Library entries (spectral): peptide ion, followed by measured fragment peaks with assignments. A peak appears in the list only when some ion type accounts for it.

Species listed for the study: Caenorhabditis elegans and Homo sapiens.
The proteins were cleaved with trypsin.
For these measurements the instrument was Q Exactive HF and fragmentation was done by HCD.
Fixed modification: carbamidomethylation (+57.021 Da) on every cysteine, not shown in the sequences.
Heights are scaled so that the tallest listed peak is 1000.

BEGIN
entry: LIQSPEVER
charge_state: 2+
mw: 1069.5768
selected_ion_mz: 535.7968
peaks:
84.045,109 "immonium E-H2O"
86.097,1000 "immonium L/I"
101.071,249 "immonium Q"
102.056,29 "immonium E"
112.088,37 "immonium R-NH3"
158.093,30 "y1-NH3"
175.119,251 "y1"
188.104,59 "internal QS-CO"
198.088,64 "internal QS-H2O"
199.109,48 "internal PE-CO"
199.181,858 "a2"
216.098,63 "internal QS"
227.103,78 "internal PE"
227.175,165 "b2"
242.151,50 "internal IQ"
304.163,45 "y2"
315.167,215 "y5^2"
326.173,36 "internal PEV"
355.235,36 "b3"
403.232,130 "y3"
413.706,200 "y7-H2O^2"
532.270,37 "y4"
629.326,431 "y5"
716.358,373 "y6"
826.408,109 "y7-H2O"
827.390,167 "y7-NH3"
844.419,520 "y7"
957.490,33 "y8"
END
How sure: very high, 99%